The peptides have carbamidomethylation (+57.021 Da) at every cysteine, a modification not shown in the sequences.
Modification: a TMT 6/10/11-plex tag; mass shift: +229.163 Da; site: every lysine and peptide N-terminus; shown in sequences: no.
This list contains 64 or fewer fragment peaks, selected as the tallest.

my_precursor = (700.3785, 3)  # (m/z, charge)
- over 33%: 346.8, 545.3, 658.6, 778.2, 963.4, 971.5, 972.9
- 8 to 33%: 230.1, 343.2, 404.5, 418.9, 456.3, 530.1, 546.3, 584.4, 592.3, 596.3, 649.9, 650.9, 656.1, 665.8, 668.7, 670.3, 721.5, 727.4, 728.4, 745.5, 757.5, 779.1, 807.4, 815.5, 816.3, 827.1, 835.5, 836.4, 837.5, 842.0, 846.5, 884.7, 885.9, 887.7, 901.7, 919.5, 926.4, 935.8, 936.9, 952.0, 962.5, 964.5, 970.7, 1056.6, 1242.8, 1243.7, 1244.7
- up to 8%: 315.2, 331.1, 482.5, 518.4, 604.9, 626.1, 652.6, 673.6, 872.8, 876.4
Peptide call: TVDISFATVEDCKR [99%]
PTMs: only the fixed ones
Formula: C85[13C]8H153N21[15N]2O29S
Calculated mass: 2098.1134 Da
Explained intensity: 33%
Cleavages seen: 9 of 13
Source protein: Myosin motor domain-containing protein (PECAL_4P17010, A0A8J2WZ95)
Taxon: Pelagomonas calceolata
Observed mass: 2098.114 Da
Stretches of unproven order: F6-A7, V9-E10, C12-R14
Assigned peaks: 331.1 [b1], 346.8 [y3^2], 404.5 [y4^2], 482.5 [b7^2], 518.4 [y6^2], 545.3 [b3], 546.3 [b3+i], 658.6 [b4], 721.5 [y10^2], 727.4 [b5-H2O], 728.4 [b5-H2O+i], 745.5 [b5], 778.2 [y11^2], 807.4 [y4], 835.5 [y12^2], 919.5 [y5-NH3], 963.4 [b7 or b13^2]

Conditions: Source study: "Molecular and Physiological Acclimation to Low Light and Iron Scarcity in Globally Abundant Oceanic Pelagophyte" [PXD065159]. Sample: Pelagomonas calceolata. Conditions of this sample: strain: CCMP1756; material: cells; medium: Aquil synthetic seawater; mixed conditions: iron replete, deplete and resupply at high and low light, day and night, plus pooled reference; fraction: 9. Peptides were produced with trypsin as the protease. Instrument and fragmentation method: LTQ Orbitrap Velos, CID. Low-resolution MS/MS; allow 0.5 m/z on fragment masses.